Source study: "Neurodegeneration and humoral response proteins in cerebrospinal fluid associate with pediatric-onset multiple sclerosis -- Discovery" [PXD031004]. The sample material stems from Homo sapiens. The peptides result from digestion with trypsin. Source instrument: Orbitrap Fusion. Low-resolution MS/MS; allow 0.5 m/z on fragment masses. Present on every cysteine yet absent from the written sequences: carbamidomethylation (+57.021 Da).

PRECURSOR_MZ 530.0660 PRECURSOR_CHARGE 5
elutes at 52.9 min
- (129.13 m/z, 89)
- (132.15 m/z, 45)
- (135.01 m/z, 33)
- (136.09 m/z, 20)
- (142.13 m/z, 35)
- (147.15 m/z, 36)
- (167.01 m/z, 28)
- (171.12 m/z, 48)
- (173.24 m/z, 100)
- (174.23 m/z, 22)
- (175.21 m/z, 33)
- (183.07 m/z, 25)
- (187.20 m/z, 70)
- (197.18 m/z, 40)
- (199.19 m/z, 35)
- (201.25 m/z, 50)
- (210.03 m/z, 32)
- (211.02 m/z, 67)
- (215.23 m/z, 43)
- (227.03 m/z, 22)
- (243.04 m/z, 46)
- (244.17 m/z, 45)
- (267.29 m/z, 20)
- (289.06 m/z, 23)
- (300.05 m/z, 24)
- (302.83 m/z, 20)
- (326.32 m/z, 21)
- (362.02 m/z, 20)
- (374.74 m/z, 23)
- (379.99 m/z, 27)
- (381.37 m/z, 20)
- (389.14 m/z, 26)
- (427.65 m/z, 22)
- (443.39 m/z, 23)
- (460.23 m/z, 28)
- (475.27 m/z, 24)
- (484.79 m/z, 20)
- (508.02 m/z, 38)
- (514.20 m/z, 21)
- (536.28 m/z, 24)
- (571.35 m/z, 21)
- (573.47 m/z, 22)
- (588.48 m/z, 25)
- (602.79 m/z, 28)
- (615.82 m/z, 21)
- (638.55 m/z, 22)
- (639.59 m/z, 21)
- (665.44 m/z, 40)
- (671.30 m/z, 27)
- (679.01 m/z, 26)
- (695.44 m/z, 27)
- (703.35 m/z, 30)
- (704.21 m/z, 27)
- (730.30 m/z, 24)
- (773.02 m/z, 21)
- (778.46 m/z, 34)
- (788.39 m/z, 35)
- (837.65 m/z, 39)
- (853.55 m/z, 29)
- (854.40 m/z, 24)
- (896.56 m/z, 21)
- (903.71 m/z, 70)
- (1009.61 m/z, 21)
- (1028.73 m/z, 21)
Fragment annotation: 171.12 b3++, 788.39 b15++, 778.46 b8-H2O, 175.21 y1, 703.35 y19+++, 853.55 b9, 671.30 y11++, 514.20 b11++
Possible peptides: {"KPDPTVASGSSMFLRFYSDASVQR": 0.60}
Observed mass: 2645.294 Da